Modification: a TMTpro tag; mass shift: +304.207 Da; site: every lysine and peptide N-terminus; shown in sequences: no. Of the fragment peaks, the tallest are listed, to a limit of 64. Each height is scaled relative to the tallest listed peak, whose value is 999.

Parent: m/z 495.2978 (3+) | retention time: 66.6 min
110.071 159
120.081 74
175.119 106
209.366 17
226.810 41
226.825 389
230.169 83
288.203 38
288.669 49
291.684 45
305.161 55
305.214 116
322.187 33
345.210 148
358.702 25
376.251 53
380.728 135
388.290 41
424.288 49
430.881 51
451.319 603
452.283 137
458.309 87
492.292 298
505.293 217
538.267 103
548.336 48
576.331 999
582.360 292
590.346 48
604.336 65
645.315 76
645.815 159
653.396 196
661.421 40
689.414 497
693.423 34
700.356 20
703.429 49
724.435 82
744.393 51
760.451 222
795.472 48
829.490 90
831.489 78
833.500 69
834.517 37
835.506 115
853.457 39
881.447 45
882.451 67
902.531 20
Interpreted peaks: y1 +K at 451.32; y2 +M at 582.36; y2²⁺ at 291.68; y3 +A at 653.40; y4 +A at 724.44; y5 +A at 795.47; b1 +A at 376.25; b2 +E at 505.29; b3 +A at 576.33; b4 +I at 689.41; b5 +A at 760.45; b6 +A at 831.49; b7 +A at 902.53; a3 at 548.34; a4 at 661.42; tag ion at 305.21
Candidate: AEAIAAAMK, very strong, 99%
Modifications: only the fixed ones
Elemental formula: C53[13C]14H116N12[15N]4O18S
Error: -0.6 ppm
Explained intensity: 54%
Backbone bonds with an ion: 8 of 8
Order not shown by the fragments: none

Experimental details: The proteins had been digested by trypsin. Acquisition instrument: Orbitrap Fusion Lumos.